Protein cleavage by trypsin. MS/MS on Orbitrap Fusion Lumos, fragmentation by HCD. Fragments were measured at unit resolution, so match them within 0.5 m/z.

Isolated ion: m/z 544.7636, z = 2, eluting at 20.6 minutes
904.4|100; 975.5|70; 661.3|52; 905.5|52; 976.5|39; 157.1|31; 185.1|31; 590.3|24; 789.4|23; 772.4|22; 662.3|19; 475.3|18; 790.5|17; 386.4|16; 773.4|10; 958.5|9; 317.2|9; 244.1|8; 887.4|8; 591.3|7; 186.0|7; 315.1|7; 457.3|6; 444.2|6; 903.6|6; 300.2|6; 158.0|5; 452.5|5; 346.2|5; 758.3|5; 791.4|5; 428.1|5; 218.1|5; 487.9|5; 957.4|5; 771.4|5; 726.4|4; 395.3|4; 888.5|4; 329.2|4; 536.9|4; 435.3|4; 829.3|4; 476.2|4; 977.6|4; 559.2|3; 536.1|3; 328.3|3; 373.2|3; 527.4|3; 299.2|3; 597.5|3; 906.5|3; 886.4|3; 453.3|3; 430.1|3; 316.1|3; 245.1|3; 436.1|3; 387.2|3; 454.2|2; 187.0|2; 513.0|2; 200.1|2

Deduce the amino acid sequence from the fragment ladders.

The 2+ precursor at m/z 544.7636 corresponds to a neutral mass of 1087.513 Da.

From a start of water plus a proton (19.018), the y ions read from the C-terminal end:
y2 218.1: +199.1 = tentatively A + K/Q, order unknown
y3 346.2: +128.1 = K/Q
y4 475.3: +129.1 = E
y5 590.3: +115.0 = D
y6 661.3: +71.0 = A
y7 789.4: +128.1 = K/Q
y8 904.4: +115.0 = D
y9 975.5: +71.1 = A
From: last y ion; to: whole peptide (MH+); difference: 113.0 = L/I

The b series is read from the N-terminus and starts from a proton (1.007):
b2 185.1: +184.1 = tentatively A + L/I, or P + S, order unknown
b3 300.2: +115.1 = D
b4 428.1: +127.9 = K/Q

Partial sequence: LAD(K/Q)ADE(K/Q)<gap 199.1>. Mass does not tell L from I, so L stands for either.

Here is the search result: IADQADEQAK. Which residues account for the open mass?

AK accounts for the 199.1 gap (calc. 199.132).
Total: 1087.515 Da calculated, 1087.513 Da from the precursor.

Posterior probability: 0.99
Explained peaks: y2 +AK = 218.1 | y3 +Q = 346.2 | y4 +E = 475.3 | y5 +D = 590.3 | y6 +A = 661.3 | y7 +Q = 789.4 | y8 +D = 904.4 | y9 +A = 975.5 | b2 +IA = 185.1 | b3 +D = 300.2 | b4 +Q = 428.1 | y2-H2O = 200.1 | y3-H2O = 328.3 | y3-NH3 = 329.2 | y4-H2O = 457.3 | y7-H2O = 771.4 | y7-NH3 = 772.4 | y7-H2O(2+) = 386.4 | y8-H2O = 886.4 | y8-NH3 = 887.4 | y9-H2O = 957.4 | y9-NH3 = 958.5 | b7-NH3 = 726.4 | a2 = 157.1 | y4 M+1 = 476.2 | y5 M+1 = 591.3 | y6 M+1 = 662.3 | y7-NH3 M+1 = 773.4 | y8-NH3 M+1 = 888.5 | y8 M+1 = 905.5 | y9 M+1 = 976.5